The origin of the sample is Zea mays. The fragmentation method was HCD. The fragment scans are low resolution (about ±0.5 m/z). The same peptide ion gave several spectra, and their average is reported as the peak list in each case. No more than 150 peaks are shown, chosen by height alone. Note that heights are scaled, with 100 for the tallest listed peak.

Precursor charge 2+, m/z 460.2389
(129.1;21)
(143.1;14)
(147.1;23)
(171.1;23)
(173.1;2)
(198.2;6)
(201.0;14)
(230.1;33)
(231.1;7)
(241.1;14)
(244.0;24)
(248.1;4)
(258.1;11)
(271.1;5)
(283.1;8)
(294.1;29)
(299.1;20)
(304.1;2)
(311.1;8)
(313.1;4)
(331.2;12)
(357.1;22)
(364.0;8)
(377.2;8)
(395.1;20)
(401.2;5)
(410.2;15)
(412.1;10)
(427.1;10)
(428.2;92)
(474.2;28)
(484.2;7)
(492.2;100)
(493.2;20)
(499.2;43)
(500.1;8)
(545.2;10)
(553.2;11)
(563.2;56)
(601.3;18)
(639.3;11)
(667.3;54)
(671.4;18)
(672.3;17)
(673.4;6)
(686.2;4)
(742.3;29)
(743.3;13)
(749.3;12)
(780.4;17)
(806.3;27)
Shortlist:
- LGWAPTM[Oxidation]K, 99%
PTMs: oxidation on M7
Formula: C42H66N10O11S
Calculated mass: 918.4633 Da
Explained intensity: 53%
Bond coverage: 7 of 7
Residues whose order the peaks leave open: none
Fragment annotation: 129.1 y(1)-H2O, 143.1 a(2), 147.1 y(1), 171.1 b(2), 294.1 y(2), 357.1 b(3), 377.2 y(3)-H2O, 395.1 y(3), 410.2 b(4)-H2O, 428.2 b(4), 474.2 y(4)-H2O, 492.2 y(4), 493.2 y(4) 13C, 545.2 y(5)-H2O, 563.2 y(5), 749.3 y(6), 806.3 y(7)